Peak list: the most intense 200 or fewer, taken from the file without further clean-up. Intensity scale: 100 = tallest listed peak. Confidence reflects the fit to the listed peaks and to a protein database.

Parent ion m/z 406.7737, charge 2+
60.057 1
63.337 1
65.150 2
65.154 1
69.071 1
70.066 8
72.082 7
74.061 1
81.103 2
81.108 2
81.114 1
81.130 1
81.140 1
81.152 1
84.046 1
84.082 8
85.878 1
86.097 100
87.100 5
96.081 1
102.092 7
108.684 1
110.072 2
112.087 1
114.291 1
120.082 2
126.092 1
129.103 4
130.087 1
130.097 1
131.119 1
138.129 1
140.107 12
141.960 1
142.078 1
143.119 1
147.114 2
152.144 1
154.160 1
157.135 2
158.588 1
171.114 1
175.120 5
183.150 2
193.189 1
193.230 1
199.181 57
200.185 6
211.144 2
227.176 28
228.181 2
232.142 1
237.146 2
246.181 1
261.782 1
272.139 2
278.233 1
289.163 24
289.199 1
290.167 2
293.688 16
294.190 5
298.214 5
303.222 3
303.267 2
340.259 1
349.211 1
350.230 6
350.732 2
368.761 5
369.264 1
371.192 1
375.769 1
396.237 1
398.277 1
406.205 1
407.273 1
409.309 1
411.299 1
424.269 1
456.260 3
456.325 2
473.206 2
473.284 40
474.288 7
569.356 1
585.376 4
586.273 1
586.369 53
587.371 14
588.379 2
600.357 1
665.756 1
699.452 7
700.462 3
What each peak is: 175.120 y1, 232.142 y2, 289.163 y3, 473.284 y4, 237.146 y4²⁺, 586.369 y5, 293.688 y5²⁺, 699.452 y6, 350.230 y6²⁺, 227.176 b2, 340.259 b3, 272.139 y3-NH3, 456.260 y4-NH3, 199.181 a2, 298.214 int. IK[Propionyl], 411.299 int. LIK[Propionyl], 86.097 L/I immonium, 112.087 R-NH3 immonium, 87.100 L/I immonium iso1, 200.185 a2 iso1, 228.181 b2 iso1, 290.167 y3 iso1, 294.190 y5²⁺ iso1, 350.732 y6²⁺ iso1, 474.288 y4 iso1, 587.371 y5 iso1, 588.379 y5 iso2
Possible peptides:
* LLIK[Propionyl]GGR	fairly confident
PTMs: propionylation on K4
Backbone bonds with an ion: 6 of 6
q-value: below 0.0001
Precursor neutral mass: 811.533 Da
Residues the ladder does not order: none

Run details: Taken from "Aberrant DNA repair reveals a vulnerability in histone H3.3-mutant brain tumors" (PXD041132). Taxonomy: Homo sapiens. The sample: strain: U2OS; material: cells (histone gel bands from total extract). Protease for the digest: trypsin. The instrument in this experiment was Q Exactive HF; ions were fragmented by HCD.